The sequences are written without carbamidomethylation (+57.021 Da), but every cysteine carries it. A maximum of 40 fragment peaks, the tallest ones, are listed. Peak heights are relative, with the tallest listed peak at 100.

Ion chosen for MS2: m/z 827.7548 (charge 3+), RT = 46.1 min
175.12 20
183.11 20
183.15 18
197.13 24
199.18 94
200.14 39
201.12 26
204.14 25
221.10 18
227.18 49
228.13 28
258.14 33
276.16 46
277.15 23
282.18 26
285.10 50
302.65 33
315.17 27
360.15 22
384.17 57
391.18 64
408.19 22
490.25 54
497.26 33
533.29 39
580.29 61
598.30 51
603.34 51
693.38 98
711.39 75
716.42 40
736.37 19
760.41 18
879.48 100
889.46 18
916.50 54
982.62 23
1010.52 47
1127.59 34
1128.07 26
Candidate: M(ox)HVLTIPALSDNYMYLLVDEK
Confidence in the match: 0.99
PTMs: oxidation on M1; Formula: C112H177N25O34S2; Calculated monoisotopic mass: 2480.2331 Da; Mass error: +3.8 ppm; Bonds covered: 12 of 20; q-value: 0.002
Assigned peaks: {"183.11": "LS-H2O internal", "199.18": "LL-CO internal", "201.12": "LS internal", "221.10": "b2-CH4SO", "227.18": "LL internal", "258.14": "y2-H2O", "276.16": "y2", "277.15": "YL internal", "282.18": "IPA internal", "285.10": "b2", "384.17": "b3", "391.18": "y3", "408.19": "MYL internal", "490.25": "y4", "497.26": "b4", "580.29": "b5-H2O", "598.30": "b5", "603.34": "y5", "693.38": "b6-H2O", "711.39": "b6", "716.42": "y6", "736.37": "b13 2+", "879.48": "b8", "1010.52": "y8"}

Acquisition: Sample species: Echinococcus multilocularis. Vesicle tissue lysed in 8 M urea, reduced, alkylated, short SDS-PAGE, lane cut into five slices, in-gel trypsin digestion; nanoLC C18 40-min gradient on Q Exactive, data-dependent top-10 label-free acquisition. Conditions of this sample: material: metacestode vesicle tissue; method: nanoLC C18, Q Exactive, data-dependent label-free. Protein cleavage by trypsin. These are HCD spectra.